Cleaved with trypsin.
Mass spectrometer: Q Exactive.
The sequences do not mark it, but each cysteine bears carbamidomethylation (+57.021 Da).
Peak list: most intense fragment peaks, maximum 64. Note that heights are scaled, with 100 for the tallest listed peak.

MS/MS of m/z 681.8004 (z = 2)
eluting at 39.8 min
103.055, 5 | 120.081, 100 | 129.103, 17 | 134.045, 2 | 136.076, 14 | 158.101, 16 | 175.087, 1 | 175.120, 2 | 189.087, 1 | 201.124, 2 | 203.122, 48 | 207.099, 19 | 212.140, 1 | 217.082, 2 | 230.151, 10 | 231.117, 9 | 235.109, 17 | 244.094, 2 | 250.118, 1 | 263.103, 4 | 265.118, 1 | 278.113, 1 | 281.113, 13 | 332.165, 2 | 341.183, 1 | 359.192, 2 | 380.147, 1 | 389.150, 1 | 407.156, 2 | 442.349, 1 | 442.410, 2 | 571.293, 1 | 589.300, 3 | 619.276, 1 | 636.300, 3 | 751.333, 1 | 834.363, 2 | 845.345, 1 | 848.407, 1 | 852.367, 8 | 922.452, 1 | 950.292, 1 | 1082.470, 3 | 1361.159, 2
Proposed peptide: MVTKENYTDFD
Chance of being right: 0.99
Mods: none | Precursor mass error: +3.9 ppm | Intensity explained: 69% | Bond coverage: 5 of 10 | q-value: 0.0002 | Protein: D-galactose/methyl-galactoside binding periplasmic protein MglB (mglB, A0A0B7GP39) | Position in protein: 323-333 | Order not shown by the fragments: M1-V2, K4-E5, N6-D9
Matched peaks: 134.05 y1 | 281.11 y2 | 231.12 b2 | 332.17 b3 | 589.30 b5 | 1082.47 b9 | 263.10 y2-H2O | 571.29 b5-H2O | 848.41 b7-H2O | 203.12 a2 | 189.09 internal-TD-CO | 201.12 internal-VT | 212.14 internal-TK-H2O | 217.08 internal-TD | 230.15 internal-TK | 244.09 internal-EN | 250.12 internal-NY-CO | 265.12 internal-YT | 278.11 internal-NY | 341.18 internal-TKE-H2O | 359.19 internal-TKE | 380.15 internal-YTD | 407.16 internal-ENY | 120.08 immonium F | 136.08 immonium Y